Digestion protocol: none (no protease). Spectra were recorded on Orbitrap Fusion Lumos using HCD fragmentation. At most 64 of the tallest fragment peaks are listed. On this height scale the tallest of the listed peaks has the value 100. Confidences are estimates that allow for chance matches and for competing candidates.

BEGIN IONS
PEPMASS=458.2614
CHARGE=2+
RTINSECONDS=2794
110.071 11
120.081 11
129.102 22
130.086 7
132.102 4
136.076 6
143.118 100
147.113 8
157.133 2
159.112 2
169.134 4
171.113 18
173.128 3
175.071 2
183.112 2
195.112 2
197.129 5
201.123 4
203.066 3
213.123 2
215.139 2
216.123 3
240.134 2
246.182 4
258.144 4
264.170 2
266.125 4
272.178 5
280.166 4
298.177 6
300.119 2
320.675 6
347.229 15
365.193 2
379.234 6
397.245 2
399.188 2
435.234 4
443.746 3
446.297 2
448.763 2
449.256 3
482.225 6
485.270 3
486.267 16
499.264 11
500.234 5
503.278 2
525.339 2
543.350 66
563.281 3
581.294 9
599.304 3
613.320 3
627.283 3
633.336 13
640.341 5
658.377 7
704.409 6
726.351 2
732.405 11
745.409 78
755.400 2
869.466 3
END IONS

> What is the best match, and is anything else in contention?
GISDPVTVK
Confidence: 0.99
Lower-ranked matches: none

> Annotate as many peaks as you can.
y1-H2O at 129.102, y1-NH3 at 130.086, a2 at 143.118, y1 at 147.113, int(PV-CO) at 169.134, b2 at 171.113, int(IS-CO) at 173.128, int(SD-CO) at 175.071, int(IS-H2O) at 183.112, int(PV) at 197.129, int(IS) at 201.123, int(SD) at 203.066, y4-NH3^2 at 215.139, b3-H2O at 240.134, y2 at 246.182, b3 at 258.144, y5^2 at 272.178, int(PVT-H2O) at 280.166, int(PVT) at 298.177, int(SDP) at 300.119, y3 at 347.229, int(PVTV) at 397.245, int(SDPV) at 399.188, y4 at 446.297, p-H2O^2 at 449.256, y5-H2O at 525.339, y5 at 543.350, y6 at 658.377, y7 at 745.409

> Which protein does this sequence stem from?
Noelin (OLFM1, Q99784), residues 232 to 240.